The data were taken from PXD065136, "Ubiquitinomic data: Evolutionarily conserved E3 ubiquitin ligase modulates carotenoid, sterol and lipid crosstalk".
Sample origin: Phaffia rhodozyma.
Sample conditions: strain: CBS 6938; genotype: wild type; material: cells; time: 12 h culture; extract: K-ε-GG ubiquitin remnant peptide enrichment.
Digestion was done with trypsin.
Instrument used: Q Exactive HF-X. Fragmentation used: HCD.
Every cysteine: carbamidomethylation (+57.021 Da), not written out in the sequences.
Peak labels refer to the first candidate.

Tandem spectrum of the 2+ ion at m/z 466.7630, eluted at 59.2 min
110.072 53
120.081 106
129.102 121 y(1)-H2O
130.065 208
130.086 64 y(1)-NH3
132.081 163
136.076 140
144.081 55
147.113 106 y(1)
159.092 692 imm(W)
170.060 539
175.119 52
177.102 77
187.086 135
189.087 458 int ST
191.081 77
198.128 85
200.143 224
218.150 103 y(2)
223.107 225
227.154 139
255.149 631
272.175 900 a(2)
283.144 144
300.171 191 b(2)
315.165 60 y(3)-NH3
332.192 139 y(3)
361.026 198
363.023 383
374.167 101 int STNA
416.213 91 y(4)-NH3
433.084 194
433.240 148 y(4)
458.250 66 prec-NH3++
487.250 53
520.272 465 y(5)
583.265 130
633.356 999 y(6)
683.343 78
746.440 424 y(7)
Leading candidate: WLLSTNAK
Certainty: 99%
PTMs: none
Monoisotopic mass: 931.5127 Da
Intensity explained: 56%
Bonds covered: 7 of 7
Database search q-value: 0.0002
Observed mass: 931.511 Da
Residues the ladder does not order: none